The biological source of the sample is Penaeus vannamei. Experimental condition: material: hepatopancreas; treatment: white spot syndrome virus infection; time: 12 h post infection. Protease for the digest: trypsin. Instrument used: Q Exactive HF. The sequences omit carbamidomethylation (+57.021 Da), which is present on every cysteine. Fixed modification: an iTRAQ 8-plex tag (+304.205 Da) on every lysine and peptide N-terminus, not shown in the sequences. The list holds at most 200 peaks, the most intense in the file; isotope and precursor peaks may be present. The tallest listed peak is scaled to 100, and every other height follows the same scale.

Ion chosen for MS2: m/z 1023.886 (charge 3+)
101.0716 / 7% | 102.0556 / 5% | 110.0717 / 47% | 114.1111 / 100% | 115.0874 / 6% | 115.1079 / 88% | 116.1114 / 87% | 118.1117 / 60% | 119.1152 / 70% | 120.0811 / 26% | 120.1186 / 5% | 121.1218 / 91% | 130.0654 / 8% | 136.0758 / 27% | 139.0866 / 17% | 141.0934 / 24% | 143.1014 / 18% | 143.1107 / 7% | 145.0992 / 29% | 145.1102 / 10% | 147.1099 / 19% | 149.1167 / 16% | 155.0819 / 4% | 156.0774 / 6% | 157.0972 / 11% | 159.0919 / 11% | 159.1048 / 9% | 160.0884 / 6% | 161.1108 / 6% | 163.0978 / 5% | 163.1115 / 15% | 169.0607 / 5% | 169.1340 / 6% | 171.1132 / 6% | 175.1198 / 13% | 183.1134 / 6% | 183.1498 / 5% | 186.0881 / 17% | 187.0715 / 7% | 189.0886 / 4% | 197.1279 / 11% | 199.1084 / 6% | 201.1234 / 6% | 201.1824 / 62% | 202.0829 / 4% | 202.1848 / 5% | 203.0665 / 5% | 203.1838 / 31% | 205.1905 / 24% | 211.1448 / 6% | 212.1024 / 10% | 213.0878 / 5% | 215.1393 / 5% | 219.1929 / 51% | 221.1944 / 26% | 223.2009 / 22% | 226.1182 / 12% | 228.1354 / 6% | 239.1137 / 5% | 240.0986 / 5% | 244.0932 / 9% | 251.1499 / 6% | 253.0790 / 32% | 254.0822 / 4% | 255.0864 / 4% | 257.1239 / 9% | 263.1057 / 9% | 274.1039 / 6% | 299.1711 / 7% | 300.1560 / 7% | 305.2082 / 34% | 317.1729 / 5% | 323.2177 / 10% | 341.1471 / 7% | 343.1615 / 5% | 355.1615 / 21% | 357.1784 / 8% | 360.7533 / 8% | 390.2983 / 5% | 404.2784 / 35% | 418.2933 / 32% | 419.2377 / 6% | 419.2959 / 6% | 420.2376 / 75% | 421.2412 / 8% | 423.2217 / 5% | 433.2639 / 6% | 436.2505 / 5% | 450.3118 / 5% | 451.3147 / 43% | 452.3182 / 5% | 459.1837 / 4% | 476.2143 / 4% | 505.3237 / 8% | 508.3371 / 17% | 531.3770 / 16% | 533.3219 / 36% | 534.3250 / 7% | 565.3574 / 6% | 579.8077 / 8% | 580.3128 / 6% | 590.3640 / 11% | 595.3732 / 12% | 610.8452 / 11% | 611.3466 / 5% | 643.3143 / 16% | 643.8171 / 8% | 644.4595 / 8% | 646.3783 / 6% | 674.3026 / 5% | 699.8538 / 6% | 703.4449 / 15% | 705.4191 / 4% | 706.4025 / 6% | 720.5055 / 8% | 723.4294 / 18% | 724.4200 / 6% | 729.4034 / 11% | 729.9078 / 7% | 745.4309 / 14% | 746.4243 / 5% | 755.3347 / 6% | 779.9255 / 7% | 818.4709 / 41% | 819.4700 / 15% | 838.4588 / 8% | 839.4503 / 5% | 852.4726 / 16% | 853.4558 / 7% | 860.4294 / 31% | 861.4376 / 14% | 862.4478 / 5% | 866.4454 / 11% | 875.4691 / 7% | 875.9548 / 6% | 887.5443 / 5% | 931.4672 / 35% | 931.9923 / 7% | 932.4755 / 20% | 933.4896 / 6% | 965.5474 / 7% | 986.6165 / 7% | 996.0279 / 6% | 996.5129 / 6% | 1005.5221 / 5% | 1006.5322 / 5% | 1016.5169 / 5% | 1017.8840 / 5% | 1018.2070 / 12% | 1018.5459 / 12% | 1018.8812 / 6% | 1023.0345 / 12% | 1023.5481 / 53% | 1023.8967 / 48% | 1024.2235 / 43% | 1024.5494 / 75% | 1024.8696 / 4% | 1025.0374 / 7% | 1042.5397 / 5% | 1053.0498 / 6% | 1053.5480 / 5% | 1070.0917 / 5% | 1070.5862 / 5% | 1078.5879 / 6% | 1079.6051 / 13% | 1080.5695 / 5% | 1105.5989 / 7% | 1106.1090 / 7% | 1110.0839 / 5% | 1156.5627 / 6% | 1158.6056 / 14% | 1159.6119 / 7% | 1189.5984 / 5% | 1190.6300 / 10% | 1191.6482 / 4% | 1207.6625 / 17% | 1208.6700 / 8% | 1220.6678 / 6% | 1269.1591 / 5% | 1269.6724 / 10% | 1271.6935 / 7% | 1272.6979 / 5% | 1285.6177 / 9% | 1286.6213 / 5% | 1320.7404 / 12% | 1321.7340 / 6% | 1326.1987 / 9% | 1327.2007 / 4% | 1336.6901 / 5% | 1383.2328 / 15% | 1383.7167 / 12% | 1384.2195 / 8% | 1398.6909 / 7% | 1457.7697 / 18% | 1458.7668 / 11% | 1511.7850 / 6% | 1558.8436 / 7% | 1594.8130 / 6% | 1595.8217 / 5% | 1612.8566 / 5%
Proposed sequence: DLPDDAPQELLTHIQNLEQSGK (confidence 99%)
Chemical formula: C119[13C]14H217N35[15N]2O45; Theoretical neutral mass: 3068.6240 Da; Intensity explained: 42%; Backbone bonds with an ion: 18 of 21; Source protein: Sodium/potassium-transporting ATPase subunit beta (C7M84_024398, A0A3R7PTU8); Organism: Penaeus vannamei; Precursor neutral mass: 3068.636 Da
Annotated peaks:
m/z 101.0716: Imm-Q
m/z 102.0556: Imm-E
m/z 110.0717: Imm-H
m/z 114.1111: reporter ion
m/z 115.1079: reporter ion
m/z 116.1114: reporter ion
m/z 118.1117: reporter ion
m/z 119.1152: reporter ion
m/z 120.1186: reporter ion
m/z 121.1218: reporter ion
m/z 355.1615: internal PQE
m/z 357.1784: internal NLE
m/z 420.2376: b1
m/z 421.2412: b1 M+1
m/z 451.3147: y1
m/z 452.3182: y1 M+1
m/z 505.3237: a2
m/z 508.3371: y2
m/z 533.3219: b2
m/z 534.3250: b2 M+1
m/z 595.3732: y3
m/z 705.4191: y4-H2O
m/z 706.4025: y4-NH3
m/z 723.4294: y4
m/z 729.4034: y10++
m/z 729.9078: y10++ M+1
m/z 779.9255: y11++
m/z 852.4726: y5
m/z 860.4294: b5
m/z 861.4376: b5 M+1
m/z 862.4478: b5 M+2
m/z 866.4454: b13-H2O++
m/z 931.4672: b6
m/z 931.9923: b14++
m/z 932.4755: b6 M+1
m/z 965.5474: y6
m/z 996.0279: b15++
m/z 1017.8840: p-H2O+++
m/z 1018.2070: p-NH3+++
m/z 1018.5459: p-NH3+++ M+1
m/z 1018.8812: p-NH3+++ M+2
m/z 1053.0498: b16++
m/z 1053.5480: b16++ M+1
m/z 1070.0917: y16++
m/z 1070.5862: y16++ M+1
m/z 1079.6051: y7
m/z 1105.5989: y17++
m/z 1106.1090: y17++ M+1
m/z 1156.5627: b8
m/z 1190.6300: y8-NH3
m/z 1207.6625: y8
m/z 1208.6700: y8 M+1
m/z 1269.1591: y20++
m/z 1285.6177: b9
m/z 1286.6213: b9 M+1
m/z 1320.7404: y9
m/z 1321.7340: y9 M+1
m/z 1398.6909: b10
m/z 1511.7850: b11
m/z 1558.8436: y11
m/z 1594.8130: b12-H2O
m/z 1595.8217: b12-H2O M+1